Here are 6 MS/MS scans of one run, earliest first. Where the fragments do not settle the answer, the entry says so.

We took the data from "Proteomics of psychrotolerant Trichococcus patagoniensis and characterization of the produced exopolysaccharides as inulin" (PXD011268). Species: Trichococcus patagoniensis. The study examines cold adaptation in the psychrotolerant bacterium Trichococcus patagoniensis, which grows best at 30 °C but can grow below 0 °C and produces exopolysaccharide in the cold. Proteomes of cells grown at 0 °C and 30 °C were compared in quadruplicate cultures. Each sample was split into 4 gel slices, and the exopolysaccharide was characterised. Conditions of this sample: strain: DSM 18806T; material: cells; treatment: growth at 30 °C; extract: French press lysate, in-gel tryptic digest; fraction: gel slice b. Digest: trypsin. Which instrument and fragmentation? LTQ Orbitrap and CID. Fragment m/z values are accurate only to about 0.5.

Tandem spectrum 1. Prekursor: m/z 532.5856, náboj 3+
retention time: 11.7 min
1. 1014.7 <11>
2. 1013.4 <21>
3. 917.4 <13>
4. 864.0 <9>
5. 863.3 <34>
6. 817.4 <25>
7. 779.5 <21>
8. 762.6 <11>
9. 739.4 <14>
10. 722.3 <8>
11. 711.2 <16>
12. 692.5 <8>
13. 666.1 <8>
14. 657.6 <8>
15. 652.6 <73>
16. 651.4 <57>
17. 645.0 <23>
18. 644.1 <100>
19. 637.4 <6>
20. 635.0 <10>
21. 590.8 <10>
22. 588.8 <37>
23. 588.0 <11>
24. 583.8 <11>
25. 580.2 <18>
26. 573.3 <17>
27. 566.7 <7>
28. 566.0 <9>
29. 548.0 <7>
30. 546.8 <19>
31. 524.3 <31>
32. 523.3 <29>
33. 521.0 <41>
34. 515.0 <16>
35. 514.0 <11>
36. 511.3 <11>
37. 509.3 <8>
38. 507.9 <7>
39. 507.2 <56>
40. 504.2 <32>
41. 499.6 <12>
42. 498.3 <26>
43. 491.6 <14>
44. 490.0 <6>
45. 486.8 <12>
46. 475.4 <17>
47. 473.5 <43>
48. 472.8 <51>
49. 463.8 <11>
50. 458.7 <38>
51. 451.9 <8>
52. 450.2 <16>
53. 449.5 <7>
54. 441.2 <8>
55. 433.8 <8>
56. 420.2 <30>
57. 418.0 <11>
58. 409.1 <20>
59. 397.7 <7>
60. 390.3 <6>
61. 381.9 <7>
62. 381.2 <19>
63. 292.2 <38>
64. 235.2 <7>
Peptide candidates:
1) M[+31.9898]KQYPHQFSGGQR - 90%
Matched intensity: 38%; From protein: Oligopeptide transport system ATP-binding protein (C8U37_10837, A0A2T5IKZ8); Protein positions: 148-160
What each peak is:
y5	504.2
y6	651.4
y7	779.5
y7^2	390.3
y8^2	458.7
y9	1013.4
y9^2	507.2
y10^2	588.8
y11^2	652.6
b2	292.2
b3	420.2
b6	817.4
b6^2	409.1
b8^2	546.8
b12^2	711.2

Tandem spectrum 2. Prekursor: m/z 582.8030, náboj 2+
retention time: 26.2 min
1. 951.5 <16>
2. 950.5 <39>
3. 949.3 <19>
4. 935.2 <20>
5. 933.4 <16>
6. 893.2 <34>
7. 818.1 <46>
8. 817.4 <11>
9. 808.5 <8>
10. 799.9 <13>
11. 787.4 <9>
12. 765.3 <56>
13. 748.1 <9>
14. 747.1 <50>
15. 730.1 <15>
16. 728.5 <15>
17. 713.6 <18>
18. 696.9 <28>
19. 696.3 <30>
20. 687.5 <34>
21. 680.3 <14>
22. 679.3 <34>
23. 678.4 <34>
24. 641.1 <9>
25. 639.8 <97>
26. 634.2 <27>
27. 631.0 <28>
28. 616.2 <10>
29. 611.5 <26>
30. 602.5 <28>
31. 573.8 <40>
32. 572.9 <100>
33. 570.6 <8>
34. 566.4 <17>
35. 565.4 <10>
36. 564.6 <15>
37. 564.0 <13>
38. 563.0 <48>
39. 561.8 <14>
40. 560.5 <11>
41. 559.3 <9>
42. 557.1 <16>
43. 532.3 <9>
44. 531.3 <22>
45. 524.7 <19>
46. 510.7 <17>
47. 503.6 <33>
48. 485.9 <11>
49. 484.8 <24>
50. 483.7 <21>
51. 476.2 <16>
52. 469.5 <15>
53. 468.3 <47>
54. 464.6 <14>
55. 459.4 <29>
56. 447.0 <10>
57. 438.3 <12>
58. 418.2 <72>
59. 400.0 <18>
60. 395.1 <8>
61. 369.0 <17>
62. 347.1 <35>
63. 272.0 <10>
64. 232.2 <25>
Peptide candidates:
1) SAIQYALAN[+0.9840]GR - 99%
Matched intensity: 23%; From protein: Isocitrate dehydrogenase [NADP] (C8U37_101225, A0A2T5IRE4); Protein positions: 203-213
What each peak is:
y2	232.2
y3	347.1
y4	418.2
y5	531.3
y7	765.3
y8	893.2
y9^2	503.6
b3	272.0
b6	634.2
b9	933.4
b6-18	616.2
b4 or y4-18	400.0
y5 M+1	532.3

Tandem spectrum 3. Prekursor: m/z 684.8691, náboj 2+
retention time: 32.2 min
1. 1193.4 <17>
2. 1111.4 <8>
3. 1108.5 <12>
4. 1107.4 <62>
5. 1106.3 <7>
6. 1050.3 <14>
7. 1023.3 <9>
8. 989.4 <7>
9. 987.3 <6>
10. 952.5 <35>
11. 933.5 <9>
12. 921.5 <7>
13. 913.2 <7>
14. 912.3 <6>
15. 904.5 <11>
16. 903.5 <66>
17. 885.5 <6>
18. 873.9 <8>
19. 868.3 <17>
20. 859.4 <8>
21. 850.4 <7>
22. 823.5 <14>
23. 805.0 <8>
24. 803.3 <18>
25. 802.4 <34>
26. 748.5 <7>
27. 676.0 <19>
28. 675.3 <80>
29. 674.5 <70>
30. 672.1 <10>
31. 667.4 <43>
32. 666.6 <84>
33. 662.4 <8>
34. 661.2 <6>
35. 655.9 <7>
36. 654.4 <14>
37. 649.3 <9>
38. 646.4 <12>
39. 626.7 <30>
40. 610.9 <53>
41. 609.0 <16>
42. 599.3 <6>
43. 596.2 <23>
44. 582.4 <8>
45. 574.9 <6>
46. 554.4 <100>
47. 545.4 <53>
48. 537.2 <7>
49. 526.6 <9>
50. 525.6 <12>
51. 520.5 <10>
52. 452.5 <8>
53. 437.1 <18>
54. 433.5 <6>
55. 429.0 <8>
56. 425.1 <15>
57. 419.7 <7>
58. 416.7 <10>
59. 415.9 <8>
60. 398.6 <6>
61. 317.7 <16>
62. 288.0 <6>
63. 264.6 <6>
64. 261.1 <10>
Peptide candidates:
1) FLGFTKEEAGLR picked at isotope +1 - 99%
Matched intensity: 57%; From protein: Peptide chain release factor 1 (prfA, A0A2T5IN49); Protein positions: 31-42
What each peak is:
y2	288.0
y5	545.4
y6	674.5
y7	802.4
y8	903.5
y8^2	452.5
y9	1050.3
y10	1107.4
y10^2	554.4
y11^2	610.9
b2	261.1
b7	823.5
b8	952.5
b9	1023.3
b11	1193.4
y8-18	885.5
a4	437.1
prec-18^2	675.3
y7 M+1	803.3
y8 M+1	904.5
y10 M+1	1108.5

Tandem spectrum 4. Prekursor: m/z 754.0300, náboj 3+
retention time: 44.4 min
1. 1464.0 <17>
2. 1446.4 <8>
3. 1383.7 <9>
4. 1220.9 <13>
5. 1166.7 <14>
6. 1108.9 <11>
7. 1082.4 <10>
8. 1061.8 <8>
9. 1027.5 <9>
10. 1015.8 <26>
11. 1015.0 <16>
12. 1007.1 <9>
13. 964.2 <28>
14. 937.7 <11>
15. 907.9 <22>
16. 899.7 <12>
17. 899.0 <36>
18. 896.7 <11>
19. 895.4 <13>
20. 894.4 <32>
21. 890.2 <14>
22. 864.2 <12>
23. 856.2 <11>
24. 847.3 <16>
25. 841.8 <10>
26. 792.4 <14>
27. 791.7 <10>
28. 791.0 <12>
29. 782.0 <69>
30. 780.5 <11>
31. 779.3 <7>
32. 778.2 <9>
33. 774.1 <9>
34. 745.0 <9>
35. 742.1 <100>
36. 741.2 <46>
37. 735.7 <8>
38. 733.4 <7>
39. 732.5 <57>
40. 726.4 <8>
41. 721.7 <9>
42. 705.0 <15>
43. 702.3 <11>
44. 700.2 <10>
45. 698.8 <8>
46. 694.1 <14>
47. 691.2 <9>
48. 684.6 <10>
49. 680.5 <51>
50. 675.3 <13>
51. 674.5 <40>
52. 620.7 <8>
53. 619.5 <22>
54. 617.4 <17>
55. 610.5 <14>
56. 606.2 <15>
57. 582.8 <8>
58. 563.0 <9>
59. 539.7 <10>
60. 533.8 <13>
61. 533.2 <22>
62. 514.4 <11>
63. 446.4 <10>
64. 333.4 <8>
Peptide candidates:
1) QTDKPFM[+31.9898]M[+15.9949]PIEDVFSITGR - 85%
Matched intensity: 47%; From protein: Elongation factor Tu (tuf, A0A2T5IP87); Protein positions: 206-224
What each peak is:
y3	333.4
y4	446.4
y5	533.2
y6	680.5
y8	894.4
y11^2	617.4
y12^2	691.2
y17^2	1015.8
b8	1027.5
b8^2	514.4
b9^2	563.0
b10^2	619.5
b12^2	741.2
b13^2	791.0
b14^2	864.2
b15^2	907.9
b17^2	1015.0
b6-17	700.2
b12-18^2	732.5
b13-18^2	782.0
b15-18^2	899.0
y8 M+1	895.4

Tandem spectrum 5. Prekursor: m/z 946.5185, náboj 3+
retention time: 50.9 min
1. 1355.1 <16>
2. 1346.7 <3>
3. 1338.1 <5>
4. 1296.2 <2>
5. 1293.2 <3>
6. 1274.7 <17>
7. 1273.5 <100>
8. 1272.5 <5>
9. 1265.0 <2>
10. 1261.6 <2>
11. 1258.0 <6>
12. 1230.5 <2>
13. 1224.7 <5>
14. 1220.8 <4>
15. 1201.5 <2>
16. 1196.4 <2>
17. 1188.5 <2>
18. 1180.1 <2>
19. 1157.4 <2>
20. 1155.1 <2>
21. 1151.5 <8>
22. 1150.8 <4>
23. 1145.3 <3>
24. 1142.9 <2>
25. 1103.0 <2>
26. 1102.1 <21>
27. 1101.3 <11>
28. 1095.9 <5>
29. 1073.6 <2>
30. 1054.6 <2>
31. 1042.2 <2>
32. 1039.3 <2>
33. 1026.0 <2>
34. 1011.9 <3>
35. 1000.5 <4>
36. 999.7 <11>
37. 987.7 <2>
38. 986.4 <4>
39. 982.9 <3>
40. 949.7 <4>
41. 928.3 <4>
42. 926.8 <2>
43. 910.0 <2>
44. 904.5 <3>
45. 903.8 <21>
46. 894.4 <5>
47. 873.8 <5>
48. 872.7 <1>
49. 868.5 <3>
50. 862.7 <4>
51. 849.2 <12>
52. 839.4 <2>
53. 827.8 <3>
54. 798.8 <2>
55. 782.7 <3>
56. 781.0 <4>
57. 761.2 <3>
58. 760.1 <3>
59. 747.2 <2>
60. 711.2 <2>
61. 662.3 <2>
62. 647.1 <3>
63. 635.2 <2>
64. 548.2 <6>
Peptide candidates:
1) KYPFVGFTPEREIGNDLLIVSNLSK picked at isotope +1 - 25%
2) KYPFVGFTPEREIGN[+0.9840]DLLIVSNLSK - 20%
The extra dalton could be deamidation or an isotope peak.
What each peak is, taking the likeliest candidate:
y5	548.2
y6	647.1
y9	986.4
y12	1272.5
y18^2	999.7
y20^2	1102.1
y21^2	1151.5
y22^2	1224.7
y23^2	1273.5
y23^3	849.2
y24^2	1355.1
y24^3	903.8

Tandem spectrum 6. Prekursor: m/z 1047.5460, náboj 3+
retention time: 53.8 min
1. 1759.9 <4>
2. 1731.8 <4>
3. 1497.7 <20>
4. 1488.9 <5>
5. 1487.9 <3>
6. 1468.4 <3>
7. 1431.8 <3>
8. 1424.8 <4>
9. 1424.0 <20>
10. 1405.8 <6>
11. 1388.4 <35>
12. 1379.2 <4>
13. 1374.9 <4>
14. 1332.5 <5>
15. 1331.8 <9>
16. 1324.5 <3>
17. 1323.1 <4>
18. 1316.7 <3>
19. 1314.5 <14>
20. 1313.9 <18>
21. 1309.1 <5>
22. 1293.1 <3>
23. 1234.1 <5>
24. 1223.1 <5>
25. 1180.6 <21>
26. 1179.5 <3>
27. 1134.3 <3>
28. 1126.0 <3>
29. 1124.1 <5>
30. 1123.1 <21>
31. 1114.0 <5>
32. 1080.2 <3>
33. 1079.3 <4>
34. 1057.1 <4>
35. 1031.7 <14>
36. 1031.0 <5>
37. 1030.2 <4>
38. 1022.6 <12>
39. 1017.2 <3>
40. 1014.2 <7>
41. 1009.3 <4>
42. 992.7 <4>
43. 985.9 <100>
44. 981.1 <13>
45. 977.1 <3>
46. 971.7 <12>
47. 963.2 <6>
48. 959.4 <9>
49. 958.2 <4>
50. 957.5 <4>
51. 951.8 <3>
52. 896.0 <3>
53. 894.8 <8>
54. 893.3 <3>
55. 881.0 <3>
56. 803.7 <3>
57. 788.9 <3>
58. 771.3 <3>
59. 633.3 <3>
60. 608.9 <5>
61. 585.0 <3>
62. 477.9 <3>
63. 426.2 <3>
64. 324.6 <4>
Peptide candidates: unassigned